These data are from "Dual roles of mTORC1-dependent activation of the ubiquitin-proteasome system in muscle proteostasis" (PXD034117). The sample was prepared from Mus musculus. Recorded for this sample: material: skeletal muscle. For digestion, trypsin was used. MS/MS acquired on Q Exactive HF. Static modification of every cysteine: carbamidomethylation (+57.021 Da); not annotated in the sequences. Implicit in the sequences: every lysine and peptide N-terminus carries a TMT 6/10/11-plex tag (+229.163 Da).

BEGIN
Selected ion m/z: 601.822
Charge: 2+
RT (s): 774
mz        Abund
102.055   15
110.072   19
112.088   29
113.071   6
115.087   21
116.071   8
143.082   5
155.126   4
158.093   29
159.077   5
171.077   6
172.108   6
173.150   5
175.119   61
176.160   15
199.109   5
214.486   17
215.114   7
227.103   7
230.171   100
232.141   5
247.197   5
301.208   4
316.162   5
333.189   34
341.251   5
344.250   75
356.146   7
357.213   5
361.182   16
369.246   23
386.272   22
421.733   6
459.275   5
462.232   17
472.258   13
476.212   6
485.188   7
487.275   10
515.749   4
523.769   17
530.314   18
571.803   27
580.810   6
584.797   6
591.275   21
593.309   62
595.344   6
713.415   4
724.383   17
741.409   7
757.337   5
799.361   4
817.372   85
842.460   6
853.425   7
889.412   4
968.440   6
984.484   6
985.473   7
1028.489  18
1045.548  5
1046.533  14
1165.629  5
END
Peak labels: Imm-E (102.055) | Imm-R-NH3 (112.088) | y1-NH3 (158.093) | y1 (175.119) | y2-NH3 (215.114) | cleaved tag (230.171) | y2 (232.141) | y3-NH3 (316.162) | y3 (333.189) | internal PEE (356.146) | b1 (386.272) | y4 (462.232) | internal PEEE (485.188) | y5 (591.275) | prec-NH3++ (593.309) | b3-NH3 (595.344) | a4 (713.415) | b4-NH3 (724.383) | b4 (741.409) | y7-H2O (799.361) | y7 (817.372) | b5-NH3 (853.425)
Shortlist:
* RPEEETGR (0.99)
Modified residues: only the fixed ones; Molecular formula: C46[13C]4H84N15[15N]O18; Explained intensity: 55%; Cleavages seen: 6 of 7; From protein: Serine/threonine-protein kinase MARK2 (Mark2, Q05512); Organism: Mus musculus